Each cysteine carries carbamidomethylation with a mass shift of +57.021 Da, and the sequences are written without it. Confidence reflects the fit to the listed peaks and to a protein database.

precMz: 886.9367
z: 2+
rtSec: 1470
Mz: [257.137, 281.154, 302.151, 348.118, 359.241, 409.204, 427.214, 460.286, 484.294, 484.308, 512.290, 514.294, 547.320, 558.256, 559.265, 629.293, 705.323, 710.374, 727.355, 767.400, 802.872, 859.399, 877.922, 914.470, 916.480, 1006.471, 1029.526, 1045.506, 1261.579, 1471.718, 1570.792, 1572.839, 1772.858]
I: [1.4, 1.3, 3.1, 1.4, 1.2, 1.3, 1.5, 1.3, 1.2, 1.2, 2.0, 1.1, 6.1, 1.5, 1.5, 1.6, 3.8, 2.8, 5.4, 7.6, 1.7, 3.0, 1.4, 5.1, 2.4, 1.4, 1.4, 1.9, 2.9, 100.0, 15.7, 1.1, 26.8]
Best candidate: AMVPLSEMFGYSTAIR
Reliability: firm, 99%
Intensity explained: 92%
Backbone bonds with an ion: 10 of 15
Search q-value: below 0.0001
Source protein: Elongation factor G (fusA, B2UMU2)
Position in protein: 667-682
Neutral mass: 1771.859 Da
Annotation:
1471.718 → y13
1772.858 → precursor
1570.792 → y14
767.400 → y7
547.320 → y5
727.355 → y13-H2O^2+
914.470 → y8
705.323 → internal PLSEMF
302.151 → b3
859.399 → b8
1261.579 → y11
710.374 → y6
512.290 → b5
1045.506 → y9
427.214 → internal PLSE
558.256 → internal PLSEM
1006.471 → b9
877.922 → precursor-H2O^2+
348.118 → internal SEM
460.286 → y4
359.241 → y3
484.294 → a5

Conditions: Sample from Akkermansia muciniphila ATCC BAA-835. Cell pellets lysed in 8 M urea, reduced, FASP alkylation and trypsin digestion, C18 ZipTip desalting; nanoElute C18 (25 cm Aurora) separation on a timsTOF Pro in positive DDA-PASEF mode; spectral counting (NSAF) quantification. Recorded for this sample: strain: ATCC BAA-835; treatment: monoculture; medium: BHI base medium; material: cell pellet; time: 24 h. Digestion was done with trypsin. Analysis was carried out on timsTOF Pro.